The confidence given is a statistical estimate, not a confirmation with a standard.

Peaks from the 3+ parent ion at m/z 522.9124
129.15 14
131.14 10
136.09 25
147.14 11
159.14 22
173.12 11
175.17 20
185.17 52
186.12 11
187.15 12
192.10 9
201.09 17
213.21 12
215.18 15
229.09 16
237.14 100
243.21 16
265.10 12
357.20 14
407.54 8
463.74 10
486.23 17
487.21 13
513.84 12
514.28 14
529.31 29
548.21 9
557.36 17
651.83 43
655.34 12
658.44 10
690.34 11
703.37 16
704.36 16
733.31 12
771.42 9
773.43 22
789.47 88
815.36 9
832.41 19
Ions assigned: a2 = 237.14, y7 = 789.47, y11²⁺ = 651.83, y5 = 529.31, immonium Y = 136.09, y1 = 175.17, y12²⁺ = 733.31, b2 = 265.10, y8²⁺ = 463.74
Ranked matches:
  TYFNDHPYPVASR (very strong)
PTMs: none
Theoretical neutral mass: 1565.7263 Da
Explained intensity: 43%
Backbone bonds with an ion: 6 of 12
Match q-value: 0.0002
Protein match: Alpha-glucosidase (AB1Y20_009130, A0AB34K0R0)
Location: 288-300
Taxon: Prymnesium parvum
Residues whose order the peaks leave open: F3-D5, P7-Y8, P9-S12

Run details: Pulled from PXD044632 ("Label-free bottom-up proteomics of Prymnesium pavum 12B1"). In terms of species, the sample is from Prymnesium parvum. Conditions of this sample: strain: 12B1; material: lyophilized cell pellet; extract: tryptic peptides (urea/SDS lysate). Digested with trypsin. Mass spectrometer: Orbitrap Fusion. Fragmentation method: HCD. Fragment tolerance: 0.5 m/z.